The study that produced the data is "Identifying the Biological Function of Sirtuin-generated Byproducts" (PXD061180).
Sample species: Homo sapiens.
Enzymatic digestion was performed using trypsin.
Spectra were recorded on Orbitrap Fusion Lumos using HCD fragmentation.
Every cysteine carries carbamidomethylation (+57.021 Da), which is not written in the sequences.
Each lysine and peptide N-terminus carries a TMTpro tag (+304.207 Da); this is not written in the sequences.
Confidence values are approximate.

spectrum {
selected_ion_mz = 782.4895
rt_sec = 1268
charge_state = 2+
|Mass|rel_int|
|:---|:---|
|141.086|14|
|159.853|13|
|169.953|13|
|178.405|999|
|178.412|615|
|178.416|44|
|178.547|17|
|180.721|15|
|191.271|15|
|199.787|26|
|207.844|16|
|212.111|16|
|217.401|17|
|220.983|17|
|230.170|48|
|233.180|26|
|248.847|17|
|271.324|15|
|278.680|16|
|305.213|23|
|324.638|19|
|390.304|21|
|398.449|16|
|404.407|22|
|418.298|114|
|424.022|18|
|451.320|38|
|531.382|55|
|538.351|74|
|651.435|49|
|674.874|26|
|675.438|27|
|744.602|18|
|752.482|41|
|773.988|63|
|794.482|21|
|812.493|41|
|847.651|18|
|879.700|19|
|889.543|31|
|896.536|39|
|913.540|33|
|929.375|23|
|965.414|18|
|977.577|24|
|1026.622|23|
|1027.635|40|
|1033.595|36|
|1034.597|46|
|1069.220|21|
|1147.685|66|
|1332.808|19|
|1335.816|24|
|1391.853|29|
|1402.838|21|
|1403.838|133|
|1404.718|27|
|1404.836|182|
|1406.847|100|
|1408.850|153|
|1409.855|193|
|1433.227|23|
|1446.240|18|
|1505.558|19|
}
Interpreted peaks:
m/z 451.320: y1
m/z 538.351: y2
m/z 651.435: y3
m/z 752.482: y4
m/z 889.543: y5
m/z 1033.595: y7
m/z 418.298: b1
m/z 531.382: b2
m/z 675.438: b4
m/z 812.493: b5
m/z 913.540: b6
m/z 1026.622: b7
m/z 794.482: b5-H2O
m/z 390.304: a1
m/z 305.213: tag ion
m/z 1034.597: y7 13C
Matches:
1. LIGSHTISK, high, 99%
Precursor mass error: +0.2 ppm
Intensity explained: 17%